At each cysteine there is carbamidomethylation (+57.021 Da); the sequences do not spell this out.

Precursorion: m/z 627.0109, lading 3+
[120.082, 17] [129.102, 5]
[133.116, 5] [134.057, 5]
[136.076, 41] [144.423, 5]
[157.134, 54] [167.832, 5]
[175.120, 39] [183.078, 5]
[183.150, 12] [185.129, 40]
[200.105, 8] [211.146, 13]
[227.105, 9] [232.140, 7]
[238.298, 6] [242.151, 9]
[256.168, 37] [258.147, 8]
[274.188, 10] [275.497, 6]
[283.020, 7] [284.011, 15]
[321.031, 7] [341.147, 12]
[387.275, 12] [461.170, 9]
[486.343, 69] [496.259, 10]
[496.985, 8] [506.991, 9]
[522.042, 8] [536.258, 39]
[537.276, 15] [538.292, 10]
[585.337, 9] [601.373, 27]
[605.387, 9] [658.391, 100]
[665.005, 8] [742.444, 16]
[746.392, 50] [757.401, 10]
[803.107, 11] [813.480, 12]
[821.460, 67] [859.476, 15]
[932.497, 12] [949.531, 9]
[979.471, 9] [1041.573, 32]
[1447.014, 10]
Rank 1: KEMFPIIAQYGDVLVR [0.99]
Error: +1.9 ppm; Matched intensity: 65%; Bonds covered: 12 of 15; Protein match: Cytochrome P450 3A5 (CYP3A5, P20815); Location: 143-158; Species: Homo sapiens; Stretches of unproven order: K1-E2, M3-F4, P5-I6
Annotated peaks:
[120.082, 17](imm F) [129.102, 5](?)
[133.116, 5](?) [134.057, 5](?)
[136.076, 41](imm Y) [144.423, 5](?)
[157.134, 54](IA-CO internal) [167.832, 5](?)
[175.120, 39](y1) [183.078, 5](?)
[183.150, 12](PI-CO internal) [185.129, 40](IA internal)
[200.105, 8](AQ internal) [211.146, 13](PI internal)
[227.105, 9](?) [232.140, 7](?)
[238.298, 6](?) [242.151, 9](?)
[256.168, 37](?) [258.147, 8](b2)
[274.188, 10](y2) [275.497, 6](?)
[283.020, 7](?) [284.011, 15](?)
[321.031, 7](?) [341.147, 12](?)
[387.275, 12](y3) [461.170, 9](?)
[486.343, 69](y4) [496.259, 10](?)
[496.985, 8](?) [506.991, 9](?)
[522.042, 8](?) [536.258, 39](b4)
[537.276, 15](?) [538.292, 10](?)
[585.337, 9](?) [601.373, 27](y5)
[605.387, 9](?) [658.391, 100](y6)
[665.005, 8](?) [742.444, 16](?)
[746.392, 50](b6) [757.401, 10](?)
[803.107, 11](?) [813.480, 12](?)
[821.460, 67](y7) [859.476, 15](b7)
[932.497, 12](y8-NH3) [949.531, 9](y8)
[979.471, 9](?) [1041.573, 32](?)
[1447.014, 10](?)

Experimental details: The sample derives from Homo sapiens. Which fragmentation method? HCD.